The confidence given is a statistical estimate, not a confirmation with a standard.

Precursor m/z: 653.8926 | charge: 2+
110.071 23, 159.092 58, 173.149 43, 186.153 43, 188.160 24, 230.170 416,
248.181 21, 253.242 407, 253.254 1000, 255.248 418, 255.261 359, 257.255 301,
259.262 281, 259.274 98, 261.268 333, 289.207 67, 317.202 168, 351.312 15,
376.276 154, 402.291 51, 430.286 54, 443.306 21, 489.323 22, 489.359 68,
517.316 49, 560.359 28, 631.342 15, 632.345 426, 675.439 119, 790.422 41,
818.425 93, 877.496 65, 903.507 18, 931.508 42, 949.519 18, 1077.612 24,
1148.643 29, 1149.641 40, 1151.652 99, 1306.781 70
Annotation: 376.28 [y1]; 489.36 [y2]; 675.44 [y3]; 877.50 [y5]; 317.20 [b1]; 430.29 [b2]; 517.32 [b3]; 632.35 [b4]; 818.43 [b5]; 931.51 [b6]; 289.21 [a1]; 402.29 [a2]; 489.32 [a3]; 903.51 [a6]; 1306.78 [prec]; 159.09 [immonium W]; 230.17 [tag ion]
Ranking:
- (tmt)-SLSDWLK(tmt), probability 99%
Formula: C55[13C]8H101N11[15N]2O16
Theoretical neutral mass: 1305.7698 Da
Error: +0.6 ppm
Explained intensity: 35%
Backbone bonds with an ion: 6 of 6
Organism: Mytilus galloprovincialis
Neutral mass: 1305.771 Da
Order not fixed by the main ion series: none

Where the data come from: Derived from Mytilus galloprovincialis. Recorded for this sample: material: oocytes; multiplexed conditions: seawater control, DMSO 1.5 M, ethylene glycol 1.5 M, each cryoprotectant with flash freezing or monitored slow freezing; fraction: 7. The sample was digested using trypsin. Instrument used: LTQ Orbitrap Elite.